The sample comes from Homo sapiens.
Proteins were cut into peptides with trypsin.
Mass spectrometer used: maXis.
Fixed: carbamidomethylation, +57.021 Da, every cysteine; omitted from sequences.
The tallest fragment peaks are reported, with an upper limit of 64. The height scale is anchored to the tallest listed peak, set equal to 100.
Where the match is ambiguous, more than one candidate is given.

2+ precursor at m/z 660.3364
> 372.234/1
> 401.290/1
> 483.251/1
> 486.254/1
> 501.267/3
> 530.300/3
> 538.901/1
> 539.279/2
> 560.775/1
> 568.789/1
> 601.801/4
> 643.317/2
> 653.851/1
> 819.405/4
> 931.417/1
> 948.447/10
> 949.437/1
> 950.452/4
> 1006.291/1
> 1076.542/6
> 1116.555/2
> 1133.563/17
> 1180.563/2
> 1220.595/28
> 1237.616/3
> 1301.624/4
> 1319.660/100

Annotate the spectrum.
y3 (401.29), b5 (501.27), y10-H2O++ (601.80), y6 (819.41), y7-NH3 (931.42), y7 (948.45), y8 (1076.54), y9 (1133.56), y10 (1220.60), p (1319.66)

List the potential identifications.
1) VSGKECEEIIR - 99%

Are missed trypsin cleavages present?
1; cleavage was missed after K4.

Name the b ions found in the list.
b5.

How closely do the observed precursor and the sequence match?
The calculated m/z is 660.3348, so the error is +2.4 ppm.